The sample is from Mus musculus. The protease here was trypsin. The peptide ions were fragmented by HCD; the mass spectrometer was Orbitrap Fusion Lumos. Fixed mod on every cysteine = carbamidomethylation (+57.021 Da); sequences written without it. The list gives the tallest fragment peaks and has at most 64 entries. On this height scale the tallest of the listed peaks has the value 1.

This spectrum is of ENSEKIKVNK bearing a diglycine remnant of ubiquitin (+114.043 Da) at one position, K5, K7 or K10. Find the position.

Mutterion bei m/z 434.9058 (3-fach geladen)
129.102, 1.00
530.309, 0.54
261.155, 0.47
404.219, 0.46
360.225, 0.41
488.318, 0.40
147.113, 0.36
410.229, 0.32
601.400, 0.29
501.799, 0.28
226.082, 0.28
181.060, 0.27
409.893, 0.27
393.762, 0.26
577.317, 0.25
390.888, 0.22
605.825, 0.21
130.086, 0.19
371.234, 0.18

The modification is located at K5, i.e. ENSEK[+114.0429]IKVNK. What is seen for y4 at 488.318 and y5 at 601.400 fits K5 and does not fit K7. y1 at 147.113, y3 at 360.225 and y4 at 488.318 can be explained by K5 but not by K10.

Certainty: almost certain
What each peak is:
  147.113 y1 +K
  261.155 y2 +N
  360.225 y3 +V
  488.318 y4 +K
  601.400 y5 +I
  530.309 y8^2+ +SEK[+114.0429]
  129.102 y1-H2O
  130.086 y1-NH3
  226.082 b2-H2O